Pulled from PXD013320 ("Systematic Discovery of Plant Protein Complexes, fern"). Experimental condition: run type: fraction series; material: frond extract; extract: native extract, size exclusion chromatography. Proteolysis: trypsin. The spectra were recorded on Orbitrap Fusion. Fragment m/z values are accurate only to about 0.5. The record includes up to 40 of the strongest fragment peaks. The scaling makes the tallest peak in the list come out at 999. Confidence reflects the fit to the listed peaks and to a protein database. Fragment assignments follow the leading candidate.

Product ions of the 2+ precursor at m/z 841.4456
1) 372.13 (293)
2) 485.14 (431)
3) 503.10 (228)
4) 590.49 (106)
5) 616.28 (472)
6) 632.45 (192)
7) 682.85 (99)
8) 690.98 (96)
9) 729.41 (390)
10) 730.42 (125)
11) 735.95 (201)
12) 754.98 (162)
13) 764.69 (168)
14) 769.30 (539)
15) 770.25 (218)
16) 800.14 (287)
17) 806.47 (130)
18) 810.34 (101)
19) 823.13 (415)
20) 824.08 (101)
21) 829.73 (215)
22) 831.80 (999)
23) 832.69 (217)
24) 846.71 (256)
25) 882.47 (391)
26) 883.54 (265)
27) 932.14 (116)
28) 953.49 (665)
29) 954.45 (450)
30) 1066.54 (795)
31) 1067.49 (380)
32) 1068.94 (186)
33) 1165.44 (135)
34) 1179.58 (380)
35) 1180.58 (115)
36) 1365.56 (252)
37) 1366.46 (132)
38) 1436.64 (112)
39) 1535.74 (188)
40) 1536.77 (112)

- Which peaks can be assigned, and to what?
  y6 = 632.45, y7 +H = 769.30, y8 +L = 882.47, y9 +A = 953.49, y10 +L = 1066.54, y11 +I = 1179.58, y11++ = 590.49, y14++ +ESL = 754.98, b4 = 503.10, b5 +I = 616.28, b6 +L = 729.41, b10 = 1165.44, b12 +AE = 1365.56, b13 +A = 1436.64, b14 +V = 1535.74, b3-H2O = 372.13, b4-H2O = 485.14, b6 13C = 730.42, y7 13C = 770.25, y8 13C = 883.54, y9 13C = 954.45, y10 13C = 1067.49, y11 13C = 1180.58, b12 13C = 1366.46, b14 13C = 1536.77

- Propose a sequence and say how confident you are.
  [+42.0106]-MESLILALHDAEAVK [99%]

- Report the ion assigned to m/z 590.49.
  You are looking at y11++ at m/z 590.49, which corresponds to the last 11 residues (ILALHDAEAVK), charge 2+.

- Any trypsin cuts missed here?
  Missed sites: 0.

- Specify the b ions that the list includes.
  b4, b5, b6, b10, b12, b13 and b14.

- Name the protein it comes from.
  Uridine 5'-monophosphate synthase (KP509_27G060200, A0A8T2RIA9), residues 1 to 15.